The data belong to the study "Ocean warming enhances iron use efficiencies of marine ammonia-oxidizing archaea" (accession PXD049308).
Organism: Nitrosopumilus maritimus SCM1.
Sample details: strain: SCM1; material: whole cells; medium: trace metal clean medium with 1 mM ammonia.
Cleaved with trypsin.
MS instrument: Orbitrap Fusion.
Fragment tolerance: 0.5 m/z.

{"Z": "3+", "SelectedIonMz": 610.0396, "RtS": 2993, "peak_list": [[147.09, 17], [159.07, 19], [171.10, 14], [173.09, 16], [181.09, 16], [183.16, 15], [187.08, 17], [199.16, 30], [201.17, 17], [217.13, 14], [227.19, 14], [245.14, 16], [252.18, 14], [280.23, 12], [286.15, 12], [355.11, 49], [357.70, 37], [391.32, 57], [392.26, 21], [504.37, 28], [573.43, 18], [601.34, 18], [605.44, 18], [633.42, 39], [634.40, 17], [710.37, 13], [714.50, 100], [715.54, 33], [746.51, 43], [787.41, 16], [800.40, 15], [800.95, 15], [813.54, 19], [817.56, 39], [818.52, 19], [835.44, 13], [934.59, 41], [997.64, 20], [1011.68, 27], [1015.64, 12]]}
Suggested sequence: KYDLLIAPTVPILPFK 99%
PTMs: none | Chemical formula: C91H146N18O21 | Mass error: +3.3 ppm | Explained intensity: 56% | Bond coverage: 8 of 15
Fragment assignments:
147.09,y1
357.70,y6++
391.32,y3
392.26,y3 M+1
504.37,y4
605.44,a5
633.42,b5
634.40,b5 M+1
714.50,y6
715.54,y6 M+1
746.51,b6
813.54,y7
817.56,b7
818.52,b7 M+1
997.64,b9-H2O
1011.68,y9
1015.64,b9